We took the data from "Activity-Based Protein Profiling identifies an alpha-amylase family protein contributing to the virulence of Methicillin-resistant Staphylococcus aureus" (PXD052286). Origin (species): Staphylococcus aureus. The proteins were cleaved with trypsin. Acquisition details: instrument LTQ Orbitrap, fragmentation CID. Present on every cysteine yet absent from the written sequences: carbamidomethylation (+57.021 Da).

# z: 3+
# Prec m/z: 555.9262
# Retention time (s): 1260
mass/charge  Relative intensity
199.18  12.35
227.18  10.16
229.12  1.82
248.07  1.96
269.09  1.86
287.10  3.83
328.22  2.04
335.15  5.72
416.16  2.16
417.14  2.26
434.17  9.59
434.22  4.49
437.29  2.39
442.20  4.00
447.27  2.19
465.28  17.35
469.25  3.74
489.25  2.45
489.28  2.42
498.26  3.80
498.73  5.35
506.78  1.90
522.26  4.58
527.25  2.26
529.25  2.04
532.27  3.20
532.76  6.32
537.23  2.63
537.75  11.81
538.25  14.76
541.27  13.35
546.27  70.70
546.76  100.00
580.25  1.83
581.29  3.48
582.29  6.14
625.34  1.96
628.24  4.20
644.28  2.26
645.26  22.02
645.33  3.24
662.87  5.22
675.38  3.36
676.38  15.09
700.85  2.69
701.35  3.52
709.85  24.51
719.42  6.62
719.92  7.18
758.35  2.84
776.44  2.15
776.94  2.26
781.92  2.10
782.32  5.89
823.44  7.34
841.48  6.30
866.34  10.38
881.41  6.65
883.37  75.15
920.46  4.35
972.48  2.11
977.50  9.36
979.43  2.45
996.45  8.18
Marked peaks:
248.07 → b2+
489.28 → y5+
506.78 → y10++
580.25 → b10-H2O++
645.33 → y12++
675.38 → y7+
700.85 → y13-H2O++
701.35 → y13-H2O++ 13C
709.85 → y13++
Peptide matches:
1. SCENYSHISVSGGLR | probable
Modified residues: only the fixed ones; Formula: C68H108N22O25S; Monoisotopic mass: 1664.7577 Da; Mass error: -0.5 ppm; Matched intensity: 8%; Bond coverage: 5 of 14; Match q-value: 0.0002; Residues the ladder does not order: S1-C2, N4-Y5, S6-I8, S9-V10, S11-R15